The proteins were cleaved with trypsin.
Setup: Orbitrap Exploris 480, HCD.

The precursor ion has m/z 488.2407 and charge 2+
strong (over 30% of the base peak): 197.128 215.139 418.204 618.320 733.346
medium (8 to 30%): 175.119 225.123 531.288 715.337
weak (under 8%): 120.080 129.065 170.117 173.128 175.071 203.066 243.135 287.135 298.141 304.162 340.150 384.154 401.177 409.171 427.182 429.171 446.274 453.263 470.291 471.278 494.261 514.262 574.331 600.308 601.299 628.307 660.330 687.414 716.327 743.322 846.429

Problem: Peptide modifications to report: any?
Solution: Nope.

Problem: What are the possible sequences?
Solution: EIDSLNER
Estimated probability: 0.99
Alternatives: none

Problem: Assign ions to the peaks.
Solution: 733.346 (y6+), 618.320 (y5+), 215.139 (a2+), 418.204 (y3+), 531.288 (y4+), 175.119 (y1+), 225.123 (b2-H2O+), 715.337 (y6-H2O+), 304.162 (y2+), 716.327 (y6-NH3+), 340.150 (b3-H2O+), 401.177 (y3-NH3+), 175.071 (internal-DS-CO), 427.182 (b4-H2O+), 203.066 (internal-DS), 846.429 (y7+), 600.308 (y5-H2O+), 601.299 (y5-NH3+), 514.262 (y4-NH3+), 243.135 (b2+), 287.135 (y2-NH3+)

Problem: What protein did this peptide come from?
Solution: WD repeat-containing protein 37 (Wdr37, A0ABK0LE87), residues 82 to 89.

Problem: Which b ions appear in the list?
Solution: b2.

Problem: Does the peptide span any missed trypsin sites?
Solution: None.

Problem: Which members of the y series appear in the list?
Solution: y1, y2, y3, y4, y5, y6 and y7.